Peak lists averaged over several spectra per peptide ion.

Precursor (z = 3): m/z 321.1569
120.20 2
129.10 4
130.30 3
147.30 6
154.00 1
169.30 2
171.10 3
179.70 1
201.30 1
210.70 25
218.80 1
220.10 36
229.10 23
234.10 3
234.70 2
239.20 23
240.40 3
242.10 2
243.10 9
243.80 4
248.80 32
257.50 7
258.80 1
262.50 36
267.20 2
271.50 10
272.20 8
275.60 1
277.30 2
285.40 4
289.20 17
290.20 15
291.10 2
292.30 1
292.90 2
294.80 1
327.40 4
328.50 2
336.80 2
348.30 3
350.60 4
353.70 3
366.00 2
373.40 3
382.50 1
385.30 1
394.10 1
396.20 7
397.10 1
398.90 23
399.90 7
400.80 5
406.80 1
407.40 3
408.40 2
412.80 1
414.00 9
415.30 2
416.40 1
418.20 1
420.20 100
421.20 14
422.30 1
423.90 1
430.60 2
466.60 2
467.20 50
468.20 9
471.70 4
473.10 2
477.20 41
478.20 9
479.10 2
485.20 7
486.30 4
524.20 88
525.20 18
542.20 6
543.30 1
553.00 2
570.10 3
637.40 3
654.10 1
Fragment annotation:
y3+	420.20
y3++	210.70
y4+	477.20
y6++	348.30
b2+	267.20
b3+	414.00
b4+	485.20
b4++	243.10
b5+	542.20
b5++	271.50
y1-H2O+	129.10
y2-H2O+	289.20
b4-H2O+	467.20
b5-H2O+	524.20
b5-H2O++	262.50
y4++ or a2+	239.20
imm F	120.20
y3+ 13C	421.20
b4-H2O+ 13C	468.20
y4+ 13C	478.20
b5-H2O+ 13C	525.20
b5+ 13C	543.30
Suggested sequence: EHFAGLC[Carbamidomethyl]K
Confidence in the match: firm
Modifications: carbamidomethylation on C7
Molecular formula: C42H64N12O12S
Calculated mass: 960.4487 Da
Matched intensity: 64%
Backbone bonds with an ion: 4 of 7

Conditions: Species sampled: Escherichia coli. MS/MS fragmentation: CID. Fragment masses are of low resolution, good to about 0.5 m/z.